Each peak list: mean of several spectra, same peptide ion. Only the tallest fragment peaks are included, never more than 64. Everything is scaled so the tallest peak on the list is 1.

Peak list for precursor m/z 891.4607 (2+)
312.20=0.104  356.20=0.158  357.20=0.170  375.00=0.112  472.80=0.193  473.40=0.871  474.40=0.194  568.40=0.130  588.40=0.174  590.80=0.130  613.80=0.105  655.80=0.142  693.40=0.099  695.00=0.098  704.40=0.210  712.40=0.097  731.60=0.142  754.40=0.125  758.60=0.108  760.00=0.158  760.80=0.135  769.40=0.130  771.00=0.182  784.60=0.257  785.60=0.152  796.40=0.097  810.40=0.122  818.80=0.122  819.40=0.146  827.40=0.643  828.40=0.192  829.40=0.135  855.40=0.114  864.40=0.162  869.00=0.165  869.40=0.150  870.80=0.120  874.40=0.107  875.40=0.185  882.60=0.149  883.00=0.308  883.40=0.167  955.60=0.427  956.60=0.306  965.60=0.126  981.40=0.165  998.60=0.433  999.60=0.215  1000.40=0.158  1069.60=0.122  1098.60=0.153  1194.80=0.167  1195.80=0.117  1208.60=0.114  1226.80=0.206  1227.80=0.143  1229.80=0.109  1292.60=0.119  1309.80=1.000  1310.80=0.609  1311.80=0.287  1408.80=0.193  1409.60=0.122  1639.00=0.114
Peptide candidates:
1) IQAQDRDGNPVDVQVK: confident
Mods: none | Calculated monoisotopic mass: 1780.9068 Da | Cleavages seen: 8 of 15 | Residues the ladder does not order: I1-Q2, A3-D5, G8-N9, P10-V11, Q14-K16
Fragment matches:
473.40: y4
474.40: y4+i
588.40: y5
712.40: b6
771.00: y14^2
784.60: y7
785.60: y7+i
810.40: b7-NH3
827.40: b7
828.40: b7+i
882.60: prec-H2O^2
955.60: y9
956.60: y9+i
998.60: b9
999.60: b9+i
1194.80: b11
1195.80: b11+i
1226.80: y11
1227.80: y11+i
1309.80: b12
1310.80: b12+i
1408.80: b13

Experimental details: The origin of the sample is Danio rerio. Fragmentation = CID. Expect fragment mass errors of up to 0.5 m/z.